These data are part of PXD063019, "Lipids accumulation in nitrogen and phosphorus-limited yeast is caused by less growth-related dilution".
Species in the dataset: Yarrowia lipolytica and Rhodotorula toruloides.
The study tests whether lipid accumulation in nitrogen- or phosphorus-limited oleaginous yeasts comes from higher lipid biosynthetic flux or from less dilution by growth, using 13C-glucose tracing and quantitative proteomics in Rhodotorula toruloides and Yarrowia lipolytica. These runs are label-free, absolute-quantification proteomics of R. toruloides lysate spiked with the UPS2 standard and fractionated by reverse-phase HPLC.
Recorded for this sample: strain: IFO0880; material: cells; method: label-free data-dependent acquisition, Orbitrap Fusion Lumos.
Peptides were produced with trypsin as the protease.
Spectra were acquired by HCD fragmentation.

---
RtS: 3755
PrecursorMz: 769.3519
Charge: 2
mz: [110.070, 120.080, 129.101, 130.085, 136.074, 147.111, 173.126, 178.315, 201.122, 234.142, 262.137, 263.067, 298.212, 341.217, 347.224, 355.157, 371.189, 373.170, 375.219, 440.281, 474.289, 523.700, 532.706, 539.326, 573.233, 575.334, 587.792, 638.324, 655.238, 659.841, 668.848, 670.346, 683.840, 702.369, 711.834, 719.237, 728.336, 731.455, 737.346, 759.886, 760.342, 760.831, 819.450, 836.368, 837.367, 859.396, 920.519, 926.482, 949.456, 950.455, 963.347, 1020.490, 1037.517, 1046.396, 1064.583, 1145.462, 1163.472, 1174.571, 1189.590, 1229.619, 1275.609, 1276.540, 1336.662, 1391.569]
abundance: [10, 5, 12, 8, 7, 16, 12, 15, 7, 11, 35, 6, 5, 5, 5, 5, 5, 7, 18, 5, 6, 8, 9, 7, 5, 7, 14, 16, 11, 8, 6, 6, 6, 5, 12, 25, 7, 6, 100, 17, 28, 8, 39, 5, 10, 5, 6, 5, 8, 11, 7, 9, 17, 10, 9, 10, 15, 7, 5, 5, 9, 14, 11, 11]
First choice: DM[Oxidation]THW[Dioxidation]PFTVIDK, probability 0.90
Modified residues: oxidation on M2 and dioxidation on W5
Theoretical neutral mass: 1536.6919 Da
Explained intensity: 68%
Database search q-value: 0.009
Ions assigned: 110.070 -> Imm-H, 120.080 -> Imm-F, 129.101 -> y1-H2O, 130.085 -> y1-NH3, 147.111 -> y1, 173.126 -> int(TV-CO), 201.122 -> int(TV), 262.137 -> y2, 263.067 -> b2, 375.219 -> y3, 474.289 -> y4, 523.700 -> b8-H2O²⁺, 532.706 -> b8²⁺, 573.233 -> b9-H2O²⁺, 575.334 -> y5, 587.792 -> y9²⁺, 655.238 -> b5-CH4SO, 711.834 -> y11²⁺, 719.237 -> b5, 737.346 -> precursor-CH4SO²⁺, 760.342 -> precursor-H2O²⁺, 760.831 -> precursor-NH3²⁺, 819.450 -> y7, 963.347 -> b7, 1020.490 -> y8-NH3, 1037.517 -> y8, 1046.396 -> b8-H2O, 1145.462 -> b9-H2O, 1163.472 -> b9, 1174.571 -> y9, 1276.540 -> b10, 1391.569 -> b11